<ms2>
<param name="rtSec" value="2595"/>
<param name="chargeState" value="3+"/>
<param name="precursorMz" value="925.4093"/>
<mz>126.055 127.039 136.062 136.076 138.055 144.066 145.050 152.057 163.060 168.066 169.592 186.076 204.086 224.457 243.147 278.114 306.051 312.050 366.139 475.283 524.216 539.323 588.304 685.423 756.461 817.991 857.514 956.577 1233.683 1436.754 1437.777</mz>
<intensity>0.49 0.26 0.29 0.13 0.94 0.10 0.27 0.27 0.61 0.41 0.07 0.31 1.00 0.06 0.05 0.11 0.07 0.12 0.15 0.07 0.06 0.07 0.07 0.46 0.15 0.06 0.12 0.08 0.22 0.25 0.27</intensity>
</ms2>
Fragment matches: 475.28 [y4] | 685.42 [y6 +PI] | 756.46 [y7 +A] | 857.51 [y8 +T] | 956.58 [y9 +V] | 278.11 [b2 +YN] | 138.06 [ox HexNAc fragment] | 144.07 [ox HexNAc fragment] | 168.07 [ox HexNAc-2H2O] | 186.08 [ox HexNAc-H2O] | 204.09 [ox HexNAc] | 366.14 [ox HexHexNAc] | 1233.68 [Y0] | 1436.75 [Y1] | 539.32 [int(PITNL)] | 136.08 [immonium Y]
Sequence: YN[Glycan:HexNAc2Hex7]VTAPITNLK
Est. probability: 90%
Could also be: none in contention
Modified residues: an N-glycan of composition HexNAc2Hex7 on N2
Molecular formula: C114H188N16O62
Protein match: Peptidase S53 domain-containing protein (PROFUN_00982, A0A2P6N4C6)
Residues: 215-225
Organism: Planoprotostelium fungivorum
Precursor neutral mass: 2773.206 Da
Residues the ladder does not order: Y1-N2, P6-I7, T8-K11

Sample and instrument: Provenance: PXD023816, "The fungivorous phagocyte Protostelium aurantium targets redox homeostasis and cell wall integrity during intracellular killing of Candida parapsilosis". Species listed for the study: Lodderomyces parapsilosis and Planoprotostelium fungivorum. Sample conditions: material: amoeba trophozoite cytoplasmic granules; medium: 2 mM phosphate buffer with Candida parapsilosis as food; extract: 2% acetic acid extract of membrane pellet, 10 kDa concentrated. Enzyme: trypsin. The peptides were measured on Q Exactive HF.